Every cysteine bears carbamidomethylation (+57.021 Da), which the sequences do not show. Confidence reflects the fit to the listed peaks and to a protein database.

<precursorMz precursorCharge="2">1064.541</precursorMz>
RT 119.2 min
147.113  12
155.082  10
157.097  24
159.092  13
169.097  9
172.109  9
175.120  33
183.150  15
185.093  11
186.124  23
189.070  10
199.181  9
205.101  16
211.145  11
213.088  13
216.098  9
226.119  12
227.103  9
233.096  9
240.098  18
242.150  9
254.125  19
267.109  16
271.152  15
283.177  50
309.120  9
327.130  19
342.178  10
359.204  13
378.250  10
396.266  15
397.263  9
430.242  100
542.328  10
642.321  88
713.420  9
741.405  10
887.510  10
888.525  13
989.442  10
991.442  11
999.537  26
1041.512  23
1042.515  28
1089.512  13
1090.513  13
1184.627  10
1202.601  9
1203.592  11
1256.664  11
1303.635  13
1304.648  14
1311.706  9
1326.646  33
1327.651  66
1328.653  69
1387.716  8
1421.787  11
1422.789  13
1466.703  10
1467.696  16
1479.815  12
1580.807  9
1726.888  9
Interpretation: EQSLPSVMGSIPEGVLEDIK
Assignment confidence: very likely, 85%
Chemical formula: C92H154N22O33S | Cleavages seen: 4 of 19 | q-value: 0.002 | Organism: Felis catus
Assigned peaks: 147.113 y1 | 240.098 b2-H2O | 327.130 b3-H2O | 999.537 y9 | 1256.664 y12 | 1387.716 y13

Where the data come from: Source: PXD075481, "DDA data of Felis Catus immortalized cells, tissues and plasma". This one is from Felis catus. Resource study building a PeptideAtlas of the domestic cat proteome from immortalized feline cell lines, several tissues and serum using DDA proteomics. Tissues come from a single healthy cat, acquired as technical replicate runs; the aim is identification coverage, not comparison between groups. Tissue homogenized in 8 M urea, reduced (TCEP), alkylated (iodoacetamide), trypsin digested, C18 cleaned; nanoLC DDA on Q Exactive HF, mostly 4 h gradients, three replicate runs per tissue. The sample: material: brain tissue; health: healthy. Proteolysis was carried out with trypsin. Spectra were acquired by HCD fragmentation; the instrument was Q Exactive HF.